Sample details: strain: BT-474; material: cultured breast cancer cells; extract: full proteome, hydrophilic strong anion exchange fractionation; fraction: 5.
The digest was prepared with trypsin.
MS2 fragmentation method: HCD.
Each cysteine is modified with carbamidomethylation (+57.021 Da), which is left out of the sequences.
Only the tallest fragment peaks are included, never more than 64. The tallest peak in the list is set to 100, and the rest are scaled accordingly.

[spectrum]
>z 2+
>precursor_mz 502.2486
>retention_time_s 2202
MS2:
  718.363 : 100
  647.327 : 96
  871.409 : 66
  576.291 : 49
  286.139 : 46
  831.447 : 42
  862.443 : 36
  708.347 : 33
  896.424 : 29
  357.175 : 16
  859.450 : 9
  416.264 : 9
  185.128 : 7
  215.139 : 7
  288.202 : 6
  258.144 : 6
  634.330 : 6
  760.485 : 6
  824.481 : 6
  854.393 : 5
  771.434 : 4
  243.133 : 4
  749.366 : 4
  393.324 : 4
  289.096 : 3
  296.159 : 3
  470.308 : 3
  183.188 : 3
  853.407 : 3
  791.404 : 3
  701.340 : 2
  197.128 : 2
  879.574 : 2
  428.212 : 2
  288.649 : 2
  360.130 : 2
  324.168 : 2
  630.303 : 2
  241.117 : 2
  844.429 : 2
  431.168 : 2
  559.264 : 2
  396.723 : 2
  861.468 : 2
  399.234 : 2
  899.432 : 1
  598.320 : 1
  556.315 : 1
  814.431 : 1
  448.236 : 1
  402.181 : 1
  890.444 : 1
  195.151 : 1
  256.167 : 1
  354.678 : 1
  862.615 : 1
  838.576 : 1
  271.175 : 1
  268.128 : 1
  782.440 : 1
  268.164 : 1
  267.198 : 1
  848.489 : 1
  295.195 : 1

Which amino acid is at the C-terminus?
Arginine, written R.

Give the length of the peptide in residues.
8 residues in total.

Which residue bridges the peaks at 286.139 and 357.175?
Delta = 71.036; match: alanine (A) (residue mass 71.037).

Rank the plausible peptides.
1. [Carbamyl]-ELAACQLR (confidence 90%)

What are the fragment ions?
288.202 -> y2, 416.264 -> y3, 576.291 -> y4, 288.649 -> y4++, 647.327 -> y5, 324.168 -> y5++, 718.363 -> y6, 831.447 -> y7, 286.139 -> b2, 357.175 -> b3, 428.212 -> b4, 271.175 -> y2-NH3, 399.234 -> y3-NH3, 559.264 -> y4-NH3, 630.303 -> y5-NH3, 701.340 -> y6-NH3, 268.128 -> b2-H2O, 258.144 -> a2, 185.128 -> internal LA, 256.167 -> internal LAA, 289.096 -> internal CQ, 360.130 -> internal ACQ, 402.181 -> internal CQL, 431.168 -> internal AACQ

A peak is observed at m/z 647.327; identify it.
The signal at m/z 647.327 is annotated y5: the last 5 residues (ACQLR), charge 1+.

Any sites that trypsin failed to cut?
No site was missed.

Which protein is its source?
Kinesin-1 heavy chain (KIF5B, P33176), residues 628 to 635.